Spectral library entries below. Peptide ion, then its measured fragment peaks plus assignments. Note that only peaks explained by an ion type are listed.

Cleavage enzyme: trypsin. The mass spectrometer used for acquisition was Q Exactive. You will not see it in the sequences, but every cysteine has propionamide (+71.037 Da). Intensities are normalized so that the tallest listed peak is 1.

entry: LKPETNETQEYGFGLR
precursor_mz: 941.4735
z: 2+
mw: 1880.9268
mz	int	label
101.0710	0.12	immonium Q
136.0760	0.17	immonium Y
175.1190	0.37	y1
199.1081	0.41	internal PE-CO
227.1026	0.63	internal PE
242.1846	0.14	b2
244.0916	0.11	internal NE
328.1512	0.23	internal PET
345.2262	0.15	y3
442.1937	0.13	internal PETN
492.2952	0.14	y4
549.3129	0.24	y5
571.2350	0.15	internal PETNE
695.3595	0.11	y6-NH3
712.3796	0.28	y6
811.8791	0.38	y14-H2O²⁺
812.3786	0.43	y14-NH3²⁺
820.8818	1.00	y14²⁺
841.4229	0.23	y7
884.9349	0.25	y15²⁺
969.4843	0.28	y8
1070.5293	0.47	y9
1199.5706	0.20	y10
1313.6117	0.27	y11
1414.6592	0.47	y12
1543.7161	0.17	y13
1640.7562	0.72	y14
END
Probability correct: 99%

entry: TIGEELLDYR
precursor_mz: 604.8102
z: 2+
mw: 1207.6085
mz	int	label
102.0555	0.03	immonium E
136.0761	0.09	immonium Y
143.1180	0.08	internal IG-CO
158.0927	0.04	y1-NH3
159.0764	0.03	internal GE-CO
171.1130	0.03	internal IG
175.1194	0.13	y1
187.0719	0.05	internal GE
187.1445	1.00	a2
197.1290	0.03	b2-H2O
215.1395	0.19	b2
243.1345	0.22	internal EL
272.1629	0.03	b3
316.1140	0.04	internal GEE
321.1570	0.03	y2-NH3
338.1828	0.40	y2
401.2032	0.02	b4
429.1974	0.03	internal IGEE
453.2102	0.04	y3
566.2936	0.03	y4
679.3805	0.07	y5
808.4224	0.08	y6
937.4646	0.03	y7
994.4855	0.57	y8
END
Probability correct: 99%

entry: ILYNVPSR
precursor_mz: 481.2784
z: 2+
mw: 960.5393
mz	int	label
112.0874	0.02	immonium R-NH3
136.0759	1.00	immonium Y
158.0920	0.03	y1-NH3
175.1193	0.16	y1
199.1808	0.37	a2
227.1761	0.15	b2
278.1134	0.09	internal YN
342.1768	0.13	y3-NH3
359.2040	0.19	y3
458.2733	0.08	y4
572.3159	0.22	y5
718.3482	0.03	y6-NH3
735.3788	0.62	y6
848.4621	0.16	y7
END
Probability correct: 98%

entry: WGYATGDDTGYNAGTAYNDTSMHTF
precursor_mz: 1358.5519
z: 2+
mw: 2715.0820
mz	int	label
110.0717	0.62	immonium H
136.0759	0.79	immonium Y
159.0917	0.58	immonium W
239.1140	0.30	internal HT
244.1084	1.00	b2
269.1073	0.19	internal MH
292.1296	0.18	internal GYA
386.1829	0.50	y3-H2O
389.1302	0.23	internal TGDD
393.1806	0.14	internal GYAT
404.1938	0.83	y3
407.1719	0.94	b3
450.2106	0.15	a4
457.1857	0.21	internal TSMH
478.2091	0.26	b4
517.2247	0.19	y4-H2O
535.2347	0.23	y4
561.2451	0.29	b5-H2O
604.2505	0.15	y5-H2O
622.2643	0.36	y5
705.3043	0.23	y6-H2O
723.3145	0.49	y6
820.3280	0.17	y7-H2O
838.3375	0.32	y7
848.3283	0.13	b8-H2O
866.3334	0.14	b8
934.3712	0.16	y8-H2O
935.3524	0.15	y8-NH3
949.3672	0.16	b9-H2O
952.3827	0.59	y8
1006.3886	0.13	b10-H2O
1097.4320	0.16	y9-H2O
1115.4469	0.59	y9
1169.4637	0.16	b11-H2O
1186.4851	0.50	y10
1287.5225	0.22	y11
1326.5453	0.22	y12-H2O
1344.5530	0.90	y12
1397.5731	0.13	y13-H2O
1398.5781	0.15	y13-H2O iso1
1415.5863	0.50	y13
1529.6371	0.47	y14
1749.7191	0.29	y16
END
Probability correct: 99%

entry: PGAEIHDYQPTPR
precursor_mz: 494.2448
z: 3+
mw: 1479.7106
mz	int	label
101.0714	0.26	immonium Q
102.0549	0.13	immonium E
110.0717	1.00	immonium H
127.0868	0.25	a2
129.0662	0.40	internal GA
136.0759	0.49	immonium Y
155.0818	0.28	b2
158.0912	0.10	y1-NH3
175.1190	0.37	y1
226.1200	0.16	b3
253.0938	0.17	internal HD
255.1454	0.28	y2-NH3
258.1066	0.31	internal GAE
272.1712	0.38	y2
303.1557	0.19	b6²⁺
355.1609	0.30	b4
360.6697	0.59	b7²⁺
452.2597	0.18	y4-H2O
468.2411	0.13	b5
470.2727	1.00	y4
507.2443	0.38	y8²⁺
581.2996	0.13	y5-NH3
598.3343	0.16	y5
692.3380	0.29	y12²⁺
761.3932	0.47	y6
876.4223	0.53	y7
1013.4756	0.30	y8
END
Probability correct: 99%